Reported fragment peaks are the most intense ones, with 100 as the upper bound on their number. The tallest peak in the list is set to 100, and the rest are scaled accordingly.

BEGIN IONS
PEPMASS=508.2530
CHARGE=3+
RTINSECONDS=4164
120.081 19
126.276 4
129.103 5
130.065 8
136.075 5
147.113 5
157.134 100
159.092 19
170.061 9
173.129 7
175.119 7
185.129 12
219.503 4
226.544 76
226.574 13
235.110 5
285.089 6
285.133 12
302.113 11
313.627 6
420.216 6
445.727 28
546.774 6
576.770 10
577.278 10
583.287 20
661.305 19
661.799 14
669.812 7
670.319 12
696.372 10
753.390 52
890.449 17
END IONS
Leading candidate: AIWDFHGIYASSR [99%]
Mods: none
Precursor error: +0.5 ppm
Share of listed intensity explained: 68%
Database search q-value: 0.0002
Source protein: Formamidase (FOMPIDRAFT_1063503, S8EV26)
Neutral mass: 1521.737 Da
Order not fixed by the main ion series: A1-I2, D4-F5, A10-S12
Interpreted peaks: 120.081: imm. F; 136.075: imm. Y; 157.134: a2; 159.092: imm. W; 175.119: y1; 185.129: b2; 235.110: internal YA; 285.133: internal FH; 302.113: internal WD; 420.216: y4; 445.727: y8++; 576.770: y10++; 583.287: y5; 661.305: y11-NH3++; 669.812: y11++; 670.319: y11++ isotope; 696.372: y6; 753.390: y7; 890.449: y8

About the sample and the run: The sample was taken from Fomitopsis pinicola. Proteins were cut into peptides with trypsin. Instrument = Orbitrap Exploris 480.